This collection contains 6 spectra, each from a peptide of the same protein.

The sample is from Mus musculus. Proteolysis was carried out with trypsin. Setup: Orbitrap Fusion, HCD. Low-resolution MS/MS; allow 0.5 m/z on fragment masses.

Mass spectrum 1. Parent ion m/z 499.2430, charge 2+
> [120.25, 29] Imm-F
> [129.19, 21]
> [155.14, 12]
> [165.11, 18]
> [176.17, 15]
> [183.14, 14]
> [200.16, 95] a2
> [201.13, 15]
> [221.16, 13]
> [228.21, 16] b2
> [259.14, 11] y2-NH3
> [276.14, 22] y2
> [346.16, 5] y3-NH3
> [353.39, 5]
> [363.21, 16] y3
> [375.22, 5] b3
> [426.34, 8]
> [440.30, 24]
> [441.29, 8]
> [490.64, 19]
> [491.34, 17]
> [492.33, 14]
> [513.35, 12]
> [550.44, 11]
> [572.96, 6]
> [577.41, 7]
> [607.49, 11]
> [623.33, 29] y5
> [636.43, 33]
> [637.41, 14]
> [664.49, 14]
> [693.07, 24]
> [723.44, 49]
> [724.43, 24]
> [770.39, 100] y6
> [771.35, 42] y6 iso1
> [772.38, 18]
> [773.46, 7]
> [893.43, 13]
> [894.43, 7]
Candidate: NIFMESTR
Reliability: 0.99

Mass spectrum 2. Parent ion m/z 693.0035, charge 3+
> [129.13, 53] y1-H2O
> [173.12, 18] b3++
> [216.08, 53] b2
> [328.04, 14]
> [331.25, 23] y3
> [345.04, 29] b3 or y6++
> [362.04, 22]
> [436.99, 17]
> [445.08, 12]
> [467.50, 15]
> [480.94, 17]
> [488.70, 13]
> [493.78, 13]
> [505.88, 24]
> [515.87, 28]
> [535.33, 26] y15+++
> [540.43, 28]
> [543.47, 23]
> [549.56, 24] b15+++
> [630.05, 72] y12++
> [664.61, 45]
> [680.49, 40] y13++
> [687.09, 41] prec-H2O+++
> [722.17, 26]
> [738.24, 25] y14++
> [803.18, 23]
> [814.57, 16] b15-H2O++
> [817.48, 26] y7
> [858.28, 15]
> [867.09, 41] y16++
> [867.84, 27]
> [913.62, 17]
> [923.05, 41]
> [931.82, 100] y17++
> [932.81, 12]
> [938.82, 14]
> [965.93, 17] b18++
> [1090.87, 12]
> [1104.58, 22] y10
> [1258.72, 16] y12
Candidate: SKEEEDTPGSSLEKQTPSK
Reliability: 0.99

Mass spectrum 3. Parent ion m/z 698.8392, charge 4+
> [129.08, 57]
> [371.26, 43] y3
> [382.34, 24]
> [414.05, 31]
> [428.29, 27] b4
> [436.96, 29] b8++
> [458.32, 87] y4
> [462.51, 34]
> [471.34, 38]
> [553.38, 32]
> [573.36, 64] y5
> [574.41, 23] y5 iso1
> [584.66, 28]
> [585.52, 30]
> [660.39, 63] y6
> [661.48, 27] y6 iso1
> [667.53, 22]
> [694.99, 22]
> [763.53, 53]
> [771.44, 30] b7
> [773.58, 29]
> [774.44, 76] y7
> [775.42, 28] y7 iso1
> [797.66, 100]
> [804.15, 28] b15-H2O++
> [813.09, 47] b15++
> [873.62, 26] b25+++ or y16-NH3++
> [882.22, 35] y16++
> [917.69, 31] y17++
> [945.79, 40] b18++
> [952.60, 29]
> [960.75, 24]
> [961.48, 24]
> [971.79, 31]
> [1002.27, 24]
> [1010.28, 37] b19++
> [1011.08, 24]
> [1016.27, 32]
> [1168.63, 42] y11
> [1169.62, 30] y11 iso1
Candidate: KLSVDNNTSATDYKSPPAENSDSPVR
Reliability: 0.99

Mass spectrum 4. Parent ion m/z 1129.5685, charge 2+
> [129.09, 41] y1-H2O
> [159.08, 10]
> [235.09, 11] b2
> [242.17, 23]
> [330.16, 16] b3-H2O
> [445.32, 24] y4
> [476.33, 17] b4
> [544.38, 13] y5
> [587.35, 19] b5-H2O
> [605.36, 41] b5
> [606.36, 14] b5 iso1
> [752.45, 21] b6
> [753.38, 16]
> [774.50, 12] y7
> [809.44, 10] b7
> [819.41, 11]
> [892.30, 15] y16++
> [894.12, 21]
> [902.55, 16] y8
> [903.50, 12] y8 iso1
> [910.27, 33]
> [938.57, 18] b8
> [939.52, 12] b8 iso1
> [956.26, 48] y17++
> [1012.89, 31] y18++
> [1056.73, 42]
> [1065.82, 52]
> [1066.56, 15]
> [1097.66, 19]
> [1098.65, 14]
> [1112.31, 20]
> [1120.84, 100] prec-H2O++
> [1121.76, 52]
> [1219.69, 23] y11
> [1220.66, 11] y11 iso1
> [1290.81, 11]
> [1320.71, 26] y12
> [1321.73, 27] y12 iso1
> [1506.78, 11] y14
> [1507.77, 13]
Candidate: FSLKEFGETTSEQTEVAARK
Reliability: 0.99

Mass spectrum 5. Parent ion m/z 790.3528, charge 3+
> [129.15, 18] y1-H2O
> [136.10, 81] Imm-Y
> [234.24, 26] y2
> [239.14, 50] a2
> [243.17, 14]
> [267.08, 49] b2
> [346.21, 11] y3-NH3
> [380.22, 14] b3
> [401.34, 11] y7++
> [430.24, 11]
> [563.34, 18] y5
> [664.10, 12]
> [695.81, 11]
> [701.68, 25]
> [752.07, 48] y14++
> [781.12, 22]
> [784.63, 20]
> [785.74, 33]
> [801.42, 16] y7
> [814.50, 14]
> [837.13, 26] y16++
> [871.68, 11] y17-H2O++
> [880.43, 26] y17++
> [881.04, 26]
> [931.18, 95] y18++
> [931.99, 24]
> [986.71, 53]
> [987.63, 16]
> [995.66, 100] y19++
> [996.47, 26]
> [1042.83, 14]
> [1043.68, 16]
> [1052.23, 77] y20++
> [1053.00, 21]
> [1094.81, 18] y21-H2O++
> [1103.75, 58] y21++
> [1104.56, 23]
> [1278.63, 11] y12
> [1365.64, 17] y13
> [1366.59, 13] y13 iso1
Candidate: YCIETSGIHSSGSMDTHSLESK
Reliability: 0.99

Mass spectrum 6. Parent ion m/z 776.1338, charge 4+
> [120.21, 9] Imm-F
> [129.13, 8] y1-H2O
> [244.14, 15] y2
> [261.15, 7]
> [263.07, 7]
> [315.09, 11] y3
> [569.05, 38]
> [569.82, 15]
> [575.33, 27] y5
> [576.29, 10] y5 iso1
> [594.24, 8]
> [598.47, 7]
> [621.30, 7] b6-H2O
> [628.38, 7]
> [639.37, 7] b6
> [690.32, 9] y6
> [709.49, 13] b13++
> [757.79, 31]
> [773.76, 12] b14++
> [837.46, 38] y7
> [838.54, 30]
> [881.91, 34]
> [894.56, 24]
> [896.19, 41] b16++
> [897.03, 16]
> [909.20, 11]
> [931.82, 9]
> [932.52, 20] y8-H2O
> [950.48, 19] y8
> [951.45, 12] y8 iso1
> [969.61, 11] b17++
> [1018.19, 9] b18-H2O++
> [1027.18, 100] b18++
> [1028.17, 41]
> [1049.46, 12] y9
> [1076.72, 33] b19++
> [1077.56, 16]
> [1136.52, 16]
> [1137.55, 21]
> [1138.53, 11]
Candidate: SVDHSIPRSPVELEEDFDVIFDPYAPK
Reliability: 0.99

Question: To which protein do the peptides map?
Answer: Supervillin (Svil, Q8K4L3).